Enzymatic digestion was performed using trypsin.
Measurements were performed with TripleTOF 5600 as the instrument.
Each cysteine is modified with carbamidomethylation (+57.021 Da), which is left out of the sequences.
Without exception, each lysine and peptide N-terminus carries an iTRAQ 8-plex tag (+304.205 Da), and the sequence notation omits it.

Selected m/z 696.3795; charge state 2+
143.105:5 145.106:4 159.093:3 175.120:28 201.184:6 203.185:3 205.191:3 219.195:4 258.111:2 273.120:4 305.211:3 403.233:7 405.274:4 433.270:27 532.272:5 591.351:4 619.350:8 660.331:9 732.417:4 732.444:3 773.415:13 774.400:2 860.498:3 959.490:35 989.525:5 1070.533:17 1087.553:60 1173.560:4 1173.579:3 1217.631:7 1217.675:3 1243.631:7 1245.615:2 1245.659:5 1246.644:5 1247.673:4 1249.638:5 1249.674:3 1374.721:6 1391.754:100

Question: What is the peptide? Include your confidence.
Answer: QWLQEIDR (99%)

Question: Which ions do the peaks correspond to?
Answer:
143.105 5 unknown
145.106 4 unknown
159.093 3 immonium W
175.120 28 y1
201.184 6 unknown
203.185 3 unknown
205.191 3 unknown
219.195 4 unknown
258.111 2 unknown
273.120 4 y2-NH3
305.211 3 whole tag
403.233 7 y3
405.274 4 a1
433.270 27 b1
532.272 5 y4
591.351 4 a2
619.350 8 b2
660.331 9 y5
732.417 4 unknown
732.444 3 b3
773.415 13 y6
774.400 2 unknown
860.498 3 b4
959.490 35 y7
989.525 5 b5
1070.533 17 unknown
1087.553 60 unknown
1173.560 4 unknown
1173.579 3 unknown
1217.631 7 b7
1217.675 3 unknown
1243.631 7 unknown
1245.615 2 unknown
1245.659 5 unknown
1246.644 5 unknown
1247.673 4 unknown
1249.638 5 unknown
1249.674 3 unknown
1374.721 6 unknown
1391.754 100 parent

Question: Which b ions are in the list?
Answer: b1, b2, b3, b4, b5 and b7.

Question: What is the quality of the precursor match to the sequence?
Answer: Error in ppm: -4.8 (calculated m/z 696.3829).

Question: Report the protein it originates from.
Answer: small monomeric GTPase (SAP30BP, A0ABI8ARW6), residues 177 to 184; it is shared, with other genes numbering 1.

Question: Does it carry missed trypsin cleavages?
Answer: None.